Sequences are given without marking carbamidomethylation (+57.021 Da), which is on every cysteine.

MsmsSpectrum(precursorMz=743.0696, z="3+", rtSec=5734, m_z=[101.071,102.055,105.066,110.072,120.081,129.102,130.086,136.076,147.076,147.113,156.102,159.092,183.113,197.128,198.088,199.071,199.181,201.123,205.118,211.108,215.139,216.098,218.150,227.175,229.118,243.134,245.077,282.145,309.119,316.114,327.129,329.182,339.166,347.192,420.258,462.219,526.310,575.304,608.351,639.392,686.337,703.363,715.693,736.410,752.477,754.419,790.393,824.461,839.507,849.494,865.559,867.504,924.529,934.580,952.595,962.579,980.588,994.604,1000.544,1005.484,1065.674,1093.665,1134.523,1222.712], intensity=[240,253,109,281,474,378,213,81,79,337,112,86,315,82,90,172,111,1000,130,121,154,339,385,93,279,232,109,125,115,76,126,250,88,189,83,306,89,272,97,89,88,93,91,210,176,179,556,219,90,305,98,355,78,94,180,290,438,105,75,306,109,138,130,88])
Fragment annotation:
| m/z | ion |
|---|---|
| 147.113 | y1 +K |
| 218.150 | y2 +A |
| 347.192 | y3 +E |
| 462.219 | y4 +D |
| 575.304 | y5 +L |
| 703.363 | y6 +Q |
| 790.393 | y7 +S |
| 1005.484 | y9 +SQ |
| 1134.523 | y10 +E |
| 229.118 | b2 +EV |
| 754.419 | b7 |
| 867.504 | b8 +L |
| 980.588 | b9 +L |
| 1093.665 | b10 +L |
| 1222.712 | b11 +E |
| 129.102 | y1-H2O |
| 130.086 | y1-NH3 |
| 329.182 | y3-H2O |
| 686.337 | y6-NH3 |
| 211.108 | b2-H2O |
| 282.145 | b3-H2O |
| 339.166 | b4-H2O |
| 608.351 | b6-H2O |
| 736.410 | b7-H2O |
| 849.494 | b8-H2O |
| 962.579 | b9-H2O |
| 102.055 | a1 |
| 201.123 | a2 |
| 839.507 | a8 |
| 952.595 | a9 |
| 1065.674 | a10 |
| 198.088 | int. SQ-H2O |
| 199.181 | int. LL-CO |
| 215.139 | int. LE-CO |
| 216.098 | int. SQ |
| 227.175 | int. LL |
| 243.134 | int. LE |
| 245.077 | int. DE |
| 316.114 | int. DEA |
| 101.071 | immonium Q |
Peptide: EVAGLRQLLLESQSQLDEAK
Probability: 0.99
PTMs: none; Calculated mass: 2226.1856 Da; Precursor mass error: +0.6 ppm; Explained intensity: 73%; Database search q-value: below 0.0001; From protein: Ribosome-binding protein 1 (Rrbp1, Q99PL5); Stretches of unproven order: E1-V2, A3-Q7, S12-Q13

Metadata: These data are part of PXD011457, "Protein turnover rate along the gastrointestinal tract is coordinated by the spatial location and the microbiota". Sample: Mus musculus. Sample conditions: fraction: SAX fraction pH 3. Digestion enzyme: trypsin. MS2 fragmentation method: HCD.